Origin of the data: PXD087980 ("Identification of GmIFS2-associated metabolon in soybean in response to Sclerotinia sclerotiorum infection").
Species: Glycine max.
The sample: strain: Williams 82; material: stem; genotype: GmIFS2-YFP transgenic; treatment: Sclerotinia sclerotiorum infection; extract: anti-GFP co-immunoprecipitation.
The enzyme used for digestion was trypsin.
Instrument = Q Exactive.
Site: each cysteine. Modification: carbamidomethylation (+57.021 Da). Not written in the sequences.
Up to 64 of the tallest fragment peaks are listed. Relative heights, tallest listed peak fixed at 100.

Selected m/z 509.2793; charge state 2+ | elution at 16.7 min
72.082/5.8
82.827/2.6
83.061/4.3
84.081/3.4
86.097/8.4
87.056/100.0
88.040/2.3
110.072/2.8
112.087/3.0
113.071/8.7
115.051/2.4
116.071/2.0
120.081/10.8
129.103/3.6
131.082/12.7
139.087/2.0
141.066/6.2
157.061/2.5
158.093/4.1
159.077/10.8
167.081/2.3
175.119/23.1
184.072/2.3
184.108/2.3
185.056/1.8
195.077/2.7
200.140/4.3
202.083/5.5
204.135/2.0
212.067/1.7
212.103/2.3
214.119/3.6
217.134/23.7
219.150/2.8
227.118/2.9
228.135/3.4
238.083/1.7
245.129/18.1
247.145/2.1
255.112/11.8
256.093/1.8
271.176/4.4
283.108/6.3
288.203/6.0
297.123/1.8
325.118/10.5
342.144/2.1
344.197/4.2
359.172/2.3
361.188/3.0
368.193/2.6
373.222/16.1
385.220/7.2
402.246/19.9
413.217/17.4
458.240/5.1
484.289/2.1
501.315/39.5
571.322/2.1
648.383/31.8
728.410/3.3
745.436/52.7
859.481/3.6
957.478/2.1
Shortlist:
1. ASNPFVNLR: firm
PTMs: none; Elemental formula: C45H72N14O13; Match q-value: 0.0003; Residues the ladder does not order: A1-S2
Assignments:
72.082 → V immonium
86.097 → L/I immonium
87.056 → N immonium
112.087 → R-17 immonium
120.081 → F immonium
131.082 → a2
141.066 → b2-18
158.093 → y1-17
159.077 → b2
175.119 → y1
184.072 → SN-18 internal
184.108 → NP-28 internal
200.140 → NL-28 internal
202.083 → SN internal
212.103 → NP internal
214.119 → VN internal
217.134 → PF-28 internal
219.150 → FV-28 internal
228.135 → NL internal
245.129 → PF internal
247.145 → FV internal
255.112 → b3-18
256.093 → b3-17
271.176 → y2-17
288.203 → y2
344.197 → PFV internal
359.172 → NPF internal
361.188 → FVN internal
373.222 → y6(2+)
385.220 → y3-17
402.246 → y3
458.240 → NPFV internal
484.289 → y4-17
501.315 → y4
571.322 → PFVNL internal
648.383 → y5
728.410 → y6-17
745.436 → y6
859.481 → y7